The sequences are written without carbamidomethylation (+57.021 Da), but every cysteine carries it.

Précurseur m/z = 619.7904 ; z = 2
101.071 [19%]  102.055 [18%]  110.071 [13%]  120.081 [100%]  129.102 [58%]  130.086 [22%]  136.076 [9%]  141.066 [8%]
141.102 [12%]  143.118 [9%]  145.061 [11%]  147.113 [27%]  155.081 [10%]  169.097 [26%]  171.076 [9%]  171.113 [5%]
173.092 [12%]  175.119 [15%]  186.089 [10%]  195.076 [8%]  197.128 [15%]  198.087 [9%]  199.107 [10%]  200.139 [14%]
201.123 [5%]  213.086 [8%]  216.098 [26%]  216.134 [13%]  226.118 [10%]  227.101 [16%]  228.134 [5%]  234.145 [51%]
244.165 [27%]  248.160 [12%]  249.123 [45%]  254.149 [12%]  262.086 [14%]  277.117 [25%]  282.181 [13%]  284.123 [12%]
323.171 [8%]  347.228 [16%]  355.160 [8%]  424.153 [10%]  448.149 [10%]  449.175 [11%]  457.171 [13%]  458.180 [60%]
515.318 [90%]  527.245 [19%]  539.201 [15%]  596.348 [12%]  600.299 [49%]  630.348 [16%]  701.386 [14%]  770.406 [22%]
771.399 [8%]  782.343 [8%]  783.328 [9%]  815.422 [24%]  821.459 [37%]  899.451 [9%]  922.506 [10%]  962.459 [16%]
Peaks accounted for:
147.113	y1
234.145	y2
347.228	y3
515.318	y5
630.348	y6
701.386	y7
815.422	y8
962.459	y9
277.117	b2
424.153	b3
129.102	y1-H2O
130.086	y1-NH3
216.134	y2-H2O
249.123	a2
282.181	internal PAI
284.123	internal ADP
355.160	internal ADPA
448.149	internal M(ox)NAD
102.055	E immonium
120.081	F immonium
Peptide matches:
- FEM(ox)NADPAISK | 99%
Bond coverage: 8 of 10; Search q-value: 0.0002; Source protein: Uncharacterized protein (D9Q98_001139, A0A9D4U0I1); Location: 62-72; Protein's organism: Chlorella vulgaris; Observed mass: 1237.566 Da; Order taken from the database: F1-E2, P7-A8

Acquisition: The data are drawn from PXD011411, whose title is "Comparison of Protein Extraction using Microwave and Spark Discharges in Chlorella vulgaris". The analysed material came from Chlorella vulgaris. Conditions of this sample: material: whole cells; treatment: spark discharge; extract: pellet; time: directly processed. Digest: trypsin. MS2 spectra: HCD, acquired on Q Exactive.